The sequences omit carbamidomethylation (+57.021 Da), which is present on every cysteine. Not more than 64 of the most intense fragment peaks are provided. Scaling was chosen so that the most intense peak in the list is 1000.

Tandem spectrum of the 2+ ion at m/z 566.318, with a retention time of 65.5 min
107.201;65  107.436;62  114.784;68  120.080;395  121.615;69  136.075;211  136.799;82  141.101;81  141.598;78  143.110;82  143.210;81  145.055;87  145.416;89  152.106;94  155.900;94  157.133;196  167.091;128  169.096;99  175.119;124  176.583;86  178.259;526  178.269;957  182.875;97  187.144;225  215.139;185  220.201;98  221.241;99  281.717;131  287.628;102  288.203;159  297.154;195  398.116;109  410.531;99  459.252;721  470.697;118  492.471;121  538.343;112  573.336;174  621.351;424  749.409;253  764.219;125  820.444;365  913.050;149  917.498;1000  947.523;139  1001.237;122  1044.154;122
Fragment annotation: {"y_1": 175.119, "y_2": 288.203, "y_4": 621.351, "y_5": 749.409, "y_6": 820.444, "y_7": 917.498, "y_7++": 459.252, "b_2": 215.139, "a_2": 187.144, "PA-CO internal": 141.101, "PA internal": 169.096, "PAQ internal": 297.154, "imm F": 120.080}
Match: LTPAQWFLR - high, 99%
Modified residues: none
Chemical formula: C55H82N14O12
Bonds covered: 6 of 8
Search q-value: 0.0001
Protein match: Sphingosine 1-phosphate receptor 1 (S1PR1, A0A8I5NAG1)
Residues: 198-206
Measured neutral mass: 1130.621 Da
Order not fixed by the main ion series: L1-T2, W6-F7

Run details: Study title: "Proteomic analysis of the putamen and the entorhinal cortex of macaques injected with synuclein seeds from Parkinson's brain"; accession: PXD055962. Experimental condition: organism: Papio (baboon). Proteins were cut into peptides with trypsin. Fragmentation by HCD; spectra measured on Orbitrap Fusion Lumos.